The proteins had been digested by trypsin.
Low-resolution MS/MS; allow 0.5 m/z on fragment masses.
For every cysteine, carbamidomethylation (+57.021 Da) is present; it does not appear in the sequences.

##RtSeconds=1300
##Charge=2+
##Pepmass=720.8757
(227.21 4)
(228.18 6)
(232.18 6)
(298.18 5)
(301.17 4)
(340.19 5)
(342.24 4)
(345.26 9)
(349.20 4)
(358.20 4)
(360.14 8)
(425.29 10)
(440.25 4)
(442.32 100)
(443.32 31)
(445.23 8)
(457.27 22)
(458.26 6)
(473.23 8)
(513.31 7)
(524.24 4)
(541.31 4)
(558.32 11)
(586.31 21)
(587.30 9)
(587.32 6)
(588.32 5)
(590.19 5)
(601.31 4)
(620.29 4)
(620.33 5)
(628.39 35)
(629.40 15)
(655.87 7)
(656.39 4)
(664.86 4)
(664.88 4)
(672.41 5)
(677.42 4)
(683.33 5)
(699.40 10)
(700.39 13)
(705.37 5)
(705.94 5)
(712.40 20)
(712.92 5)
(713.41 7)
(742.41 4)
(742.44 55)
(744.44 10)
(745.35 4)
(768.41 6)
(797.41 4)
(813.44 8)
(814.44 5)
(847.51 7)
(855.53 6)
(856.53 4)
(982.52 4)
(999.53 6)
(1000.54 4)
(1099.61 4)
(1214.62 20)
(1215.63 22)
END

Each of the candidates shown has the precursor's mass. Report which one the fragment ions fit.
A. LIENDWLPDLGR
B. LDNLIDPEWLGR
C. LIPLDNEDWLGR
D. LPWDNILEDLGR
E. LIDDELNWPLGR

E
Matched fragment ions of the b and y series: 5 for A, 2 for B, 5 for C, 2 for D and 15 for E.

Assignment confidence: 0.99
Annotation:
| m/z | ion |
|---|---|
| 227.21 | b2 |
| 232.18 | y2 |
| 342.24 | b3 |
| 345.26 | y3 |
| 425.29 | y4-NH3 |
| 442.32 | y4 |
| 443.32 | y4 isotope |
| 457.27 | b4 |
| 458.26 | b4 isotope |
| 558.32 | a5 |
| 586.31 | b5 |
| 587.30 | b5 isotope |
| 628.39 | y5 |
| 629.40 | y5 isotope |
| 699.40 | b6 |
| 742.44 | y6 |
| 813.44 | b7 |
| 814.44 | b7 isotope |
| 855.53 | y7 |
| 856.53 | y7 isotope |
| 982.52 | b8-NH3 |
| 999.53 | b8 |
| 1000.54 | b8 isotope |
| 1099.61 | y9 |
| 1214.62 | y10 |